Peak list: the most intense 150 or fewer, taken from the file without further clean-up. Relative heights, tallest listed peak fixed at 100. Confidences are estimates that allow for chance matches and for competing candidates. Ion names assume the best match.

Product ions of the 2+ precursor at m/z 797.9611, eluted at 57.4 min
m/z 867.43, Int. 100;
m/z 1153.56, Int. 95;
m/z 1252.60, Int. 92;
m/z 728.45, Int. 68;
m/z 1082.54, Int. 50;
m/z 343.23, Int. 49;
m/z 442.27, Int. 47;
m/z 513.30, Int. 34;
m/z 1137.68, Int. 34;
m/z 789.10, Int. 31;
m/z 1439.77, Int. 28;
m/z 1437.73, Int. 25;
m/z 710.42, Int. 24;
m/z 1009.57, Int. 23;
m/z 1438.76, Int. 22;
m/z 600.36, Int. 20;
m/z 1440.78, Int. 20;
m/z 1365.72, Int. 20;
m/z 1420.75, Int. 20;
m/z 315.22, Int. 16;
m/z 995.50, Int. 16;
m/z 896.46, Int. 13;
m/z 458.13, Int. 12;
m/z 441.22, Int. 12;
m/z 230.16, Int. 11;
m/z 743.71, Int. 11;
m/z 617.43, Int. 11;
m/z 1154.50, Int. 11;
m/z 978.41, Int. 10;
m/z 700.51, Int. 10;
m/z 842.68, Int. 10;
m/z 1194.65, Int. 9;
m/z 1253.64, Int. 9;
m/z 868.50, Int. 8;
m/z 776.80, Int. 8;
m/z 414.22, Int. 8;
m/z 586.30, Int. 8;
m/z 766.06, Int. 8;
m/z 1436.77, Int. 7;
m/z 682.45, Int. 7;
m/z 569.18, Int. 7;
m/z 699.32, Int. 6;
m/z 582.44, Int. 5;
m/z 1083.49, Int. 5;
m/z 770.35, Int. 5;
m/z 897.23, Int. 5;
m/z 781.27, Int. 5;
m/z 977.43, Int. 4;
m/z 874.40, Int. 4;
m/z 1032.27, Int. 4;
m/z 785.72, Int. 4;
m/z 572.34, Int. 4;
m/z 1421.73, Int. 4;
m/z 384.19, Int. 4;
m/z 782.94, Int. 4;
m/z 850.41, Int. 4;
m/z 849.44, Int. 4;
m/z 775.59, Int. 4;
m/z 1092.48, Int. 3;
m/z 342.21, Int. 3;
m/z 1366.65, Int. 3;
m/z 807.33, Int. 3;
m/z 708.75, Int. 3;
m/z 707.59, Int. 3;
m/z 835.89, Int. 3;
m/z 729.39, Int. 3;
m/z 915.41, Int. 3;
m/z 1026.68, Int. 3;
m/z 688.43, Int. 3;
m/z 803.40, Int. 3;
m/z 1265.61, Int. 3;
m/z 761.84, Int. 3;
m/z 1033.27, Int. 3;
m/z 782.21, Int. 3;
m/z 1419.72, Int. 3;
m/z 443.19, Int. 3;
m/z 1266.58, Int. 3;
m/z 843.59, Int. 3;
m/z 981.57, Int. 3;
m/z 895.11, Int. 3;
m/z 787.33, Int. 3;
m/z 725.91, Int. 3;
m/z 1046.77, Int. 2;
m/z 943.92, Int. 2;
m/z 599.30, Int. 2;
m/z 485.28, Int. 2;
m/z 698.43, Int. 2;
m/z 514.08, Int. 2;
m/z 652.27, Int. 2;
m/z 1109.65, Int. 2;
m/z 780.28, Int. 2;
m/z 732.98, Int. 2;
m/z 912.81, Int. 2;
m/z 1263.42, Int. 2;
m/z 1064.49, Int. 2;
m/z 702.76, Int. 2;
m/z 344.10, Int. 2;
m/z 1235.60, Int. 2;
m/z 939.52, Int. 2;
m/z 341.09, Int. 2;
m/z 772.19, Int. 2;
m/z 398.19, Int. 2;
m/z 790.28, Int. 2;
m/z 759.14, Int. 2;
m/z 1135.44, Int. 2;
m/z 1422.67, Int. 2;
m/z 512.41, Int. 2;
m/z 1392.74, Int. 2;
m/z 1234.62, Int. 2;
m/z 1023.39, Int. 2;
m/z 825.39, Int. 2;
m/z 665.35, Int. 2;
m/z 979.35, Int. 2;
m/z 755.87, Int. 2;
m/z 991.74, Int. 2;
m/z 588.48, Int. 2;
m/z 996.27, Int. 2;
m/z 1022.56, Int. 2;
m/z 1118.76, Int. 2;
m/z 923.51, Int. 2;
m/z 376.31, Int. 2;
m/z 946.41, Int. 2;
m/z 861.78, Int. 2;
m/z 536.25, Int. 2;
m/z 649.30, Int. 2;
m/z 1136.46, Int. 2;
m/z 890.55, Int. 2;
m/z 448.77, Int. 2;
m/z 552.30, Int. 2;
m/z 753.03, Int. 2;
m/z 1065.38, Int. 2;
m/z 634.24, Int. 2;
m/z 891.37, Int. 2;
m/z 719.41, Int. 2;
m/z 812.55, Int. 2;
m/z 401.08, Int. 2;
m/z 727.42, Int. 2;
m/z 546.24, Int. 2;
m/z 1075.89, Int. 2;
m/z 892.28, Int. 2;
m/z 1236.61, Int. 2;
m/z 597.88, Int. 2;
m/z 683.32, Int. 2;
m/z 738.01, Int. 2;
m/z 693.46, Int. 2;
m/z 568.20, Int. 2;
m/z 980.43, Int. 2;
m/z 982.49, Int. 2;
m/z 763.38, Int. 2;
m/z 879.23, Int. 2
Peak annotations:
a1	315.22
b1	343.23
y3-NH3	384.19
a2	414.22
y4-NH3	441.22
b2	442.27
b2 M+1	443.19
y4	458.13
a3	485.28
b3	513.30
a4	572.34
b4-H2O	582.44
y5	586.30
b4	600.36
y6	699.32
a5	700.51
b5-H2O	710.42
b5	728.45
b5 M+1	729.39
y7	770.35
precursor-H2O++	789.10
y8-H2O	849.44
y8-NH3	850.41
y8	867.43
y8 M+1	868.50
b7	896.46
y9-H2O	977.43
y9-NH3	978.41
y9-NH3 M+1	979.35
a8	981.57
y9	995.50
b8	1009.57
y10-H2O	1064.49
y10-H2O M+1	1065.38
y10	1082.54
y10 M+1	1083.49
a9	1109.65
b9	1137.68
y11	1153.56
y11 M+1	1154.50
b10	1194.65
y12-NH3	1235.60
y12-NH3 M+1	1236.61
y12	1252.60
y12 M+1	1253.64
b12	1420.75
b12 M+1	1421.73
Proposed sequence: (tmt)-LVASQPALQGPER
Confidence: 99%
Modifications: a TMT 6/10/11-plex tag on the N-terminus | Theoretical neutral mass: 1593.9041 Da | Precursor error: +2.2 ppm | Cleavages seen: 11 of 12 | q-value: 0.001 | Protein's organism: Homo sapiens | Observed mass: 1593.908 Da | Peptide ends: one end was not made by the enzyme

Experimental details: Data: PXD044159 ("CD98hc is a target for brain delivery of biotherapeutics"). Origin (species): Homo sapiens. The peptides result from digestion with trypsin. Fragmentation was carried out by CID, with Orbitrap Fusion as the instrument. Fragment m/z values are accurate only to about 0.5.